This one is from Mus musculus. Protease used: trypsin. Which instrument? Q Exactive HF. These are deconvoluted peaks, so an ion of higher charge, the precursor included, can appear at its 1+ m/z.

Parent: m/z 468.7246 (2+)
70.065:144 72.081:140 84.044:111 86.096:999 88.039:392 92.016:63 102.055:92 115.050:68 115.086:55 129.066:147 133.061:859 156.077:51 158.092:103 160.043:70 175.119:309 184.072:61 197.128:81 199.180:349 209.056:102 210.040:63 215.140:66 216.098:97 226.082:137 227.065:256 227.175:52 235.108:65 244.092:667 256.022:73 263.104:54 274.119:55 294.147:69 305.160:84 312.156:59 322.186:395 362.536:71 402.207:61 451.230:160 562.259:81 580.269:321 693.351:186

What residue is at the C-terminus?
R (arginine).

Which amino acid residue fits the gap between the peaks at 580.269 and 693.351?
It works out to 113.082, which fits leucine or isoleucine (L/I) (residue mass 113.084).

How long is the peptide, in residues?
A total of 7 residues.

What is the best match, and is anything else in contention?
DQLEEFR - 99%

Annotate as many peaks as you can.
| m/z | ion |
|---|---|
| 175.119 | y1 |
| 322.186 | y2 |
| 451.230 | y3 |
| 580.269 | y4 |
| 693.351 | y5 |
| 244.092 | b2 |
| 158.092 | y1-17 |
| 305.160 | y2-17 |
| 562.259 | y4-18 |
| 402.207 | y6-18(2+) |
| 226.082 | b2-18 |
| 227.065 | b2-17 |
| 88.039 | a1 |
| 216.098 | a2 |
| 84.044 | imm E-18 |
| 86.096 | imm L/I |
| 102.055 | imm E |